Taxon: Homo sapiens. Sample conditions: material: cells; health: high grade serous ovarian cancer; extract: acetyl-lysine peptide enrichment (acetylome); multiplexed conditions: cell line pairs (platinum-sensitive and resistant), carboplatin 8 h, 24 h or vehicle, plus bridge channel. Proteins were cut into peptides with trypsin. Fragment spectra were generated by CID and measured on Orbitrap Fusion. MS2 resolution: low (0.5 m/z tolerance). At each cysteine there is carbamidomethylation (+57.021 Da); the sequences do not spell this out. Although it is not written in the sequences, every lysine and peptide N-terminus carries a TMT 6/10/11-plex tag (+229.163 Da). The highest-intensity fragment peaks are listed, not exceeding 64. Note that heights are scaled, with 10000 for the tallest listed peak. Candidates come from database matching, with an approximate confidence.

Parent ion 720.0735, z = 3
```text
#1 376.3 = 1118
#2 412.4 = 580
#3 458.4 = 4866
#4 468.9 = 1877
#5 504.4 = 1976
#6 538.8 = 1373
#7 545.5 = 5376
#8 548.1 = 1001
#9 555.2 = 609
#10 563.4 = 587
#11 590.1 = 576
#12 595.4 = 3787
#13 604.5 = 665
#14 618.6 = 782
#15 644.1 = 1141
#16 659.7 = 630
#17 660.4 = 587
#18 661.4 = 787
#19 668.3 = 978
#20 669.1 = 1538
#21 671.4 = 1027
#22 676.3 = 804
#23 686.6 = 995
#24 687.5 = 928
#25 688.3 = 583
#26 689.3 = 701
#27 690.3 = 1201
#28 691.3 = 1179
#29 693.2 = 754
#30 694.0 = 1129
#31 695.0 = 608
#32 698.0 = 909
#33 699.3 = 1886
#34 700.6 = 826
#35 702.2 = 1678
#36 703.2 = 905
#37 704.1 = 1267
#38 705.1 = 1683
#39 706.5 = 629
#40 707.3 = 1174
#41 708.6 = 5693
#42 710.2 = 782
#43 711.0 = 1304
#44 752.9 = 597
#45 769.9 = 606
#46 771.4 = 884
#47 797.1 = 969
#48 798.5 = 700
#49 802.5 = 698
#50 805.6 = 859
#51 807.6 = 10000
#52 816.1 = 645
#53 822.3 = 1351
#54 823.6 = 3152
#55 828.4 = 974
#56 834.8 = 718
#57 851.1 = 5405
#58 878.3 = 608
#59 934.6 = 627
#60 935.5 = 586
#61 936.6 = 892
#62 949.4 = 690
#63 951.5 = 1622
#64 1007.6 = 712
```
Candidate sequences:
#1 LPNGLVIASLENYSPVSR 0.99
Chemical formula: C94[13C]4H161N24[15N]O29 | Matched intensity: 50% | Cleavages seen: 9 of 17 | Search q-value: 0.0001 | From protein: Cytochrome b-c1 complex subunit 2, mitochondrial (UQCRC2, P22695) | Protein's organism: Homo sapiens | Measured neutral mass: 2157.199 Da
Fragment ions: y4 at 458.4 | y5 at 545.5 | b9++ at 548.1 | b10-H2O++ at 595.4 | b10++ at 604.5 | b5-H2O at 706.5 | y6 at 708.6 | b6-H2O or y7-NH3 at 805.6 | b13++ at 807.6 | y7 at 822.3 | b6 at 823.6 | b14++ at 851.1 | y8-NH3 at 934.6 | b7 at 936.6 | b16++ at 949.4 | y8 at 951.5